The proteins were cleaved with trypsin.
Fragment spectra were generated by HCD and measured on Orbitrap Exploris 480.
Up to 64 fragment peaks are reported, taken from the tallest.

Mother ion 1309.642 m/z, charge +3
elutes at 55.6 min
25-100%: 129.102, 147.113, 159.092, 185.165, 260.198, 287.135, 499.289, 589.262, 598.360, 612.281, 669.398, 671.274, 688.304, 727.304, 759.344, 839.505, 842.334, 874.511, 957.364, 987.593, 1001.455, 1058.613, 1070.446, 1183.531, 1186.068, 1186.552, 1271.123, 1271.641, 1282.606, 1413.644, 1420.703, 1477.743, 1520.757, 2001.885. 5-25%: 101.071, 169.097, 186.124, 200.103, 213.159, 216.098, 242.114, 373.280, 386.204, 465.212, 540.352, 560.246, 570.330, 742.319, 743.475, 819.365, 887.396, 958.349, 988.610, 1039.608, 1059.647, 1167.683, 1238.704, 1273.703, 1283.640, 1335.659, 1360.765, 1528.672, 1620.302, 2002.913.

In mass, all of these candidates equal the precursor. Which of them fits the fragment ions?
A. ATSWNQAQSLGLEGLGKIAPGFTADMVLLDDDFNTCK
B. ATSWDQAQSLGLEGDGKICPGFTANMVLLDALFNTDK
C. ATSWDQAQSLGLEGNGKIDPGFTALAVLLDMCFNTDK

A, i.e. ATSWNQAQSLGLEGLGKIAPGFTADMVLLDDDFNTCK.

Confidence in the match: 99%
Labelled peaks: 101.071 = Q immonium; 129.102 = y1-H2O+; 147.113 = y1+; 159.092 = W immonium; 169.097 = int AP; 185.165 = int VL-CO; 186.124 = int GK; 200.103 = int QA; 213.159 = int VL; 216.098 = int QS; 242.114 = b3-H2O+; 287.135 = int AQS; 386.204 = int QSLG; 465.212 = y4+; 560.246 = b5+; 589.262 = int PGFTAD; 612.281 = y5+; 671.274 = b6-NH3+; 688.304 = b6+; 727.304 = y6+; 742.319 = b7-NH3+; 759.344 = b7+; 842.334 = y7+; 887.396 = b8+; 957.364 = y8+; 1001.455 = y18++; 1070.446 = y9+; 1183.531 = y10+; 1186.068 = y22++; 1271.123 = y24++; 1282.606 = y11+; 1335.659 = y25++; 1413.644 = y12+; 1420.703 = y27++; 1520.757 = y29++; 1528.672 = y13+; 1620.302 = y31++; 2001.885 = y18+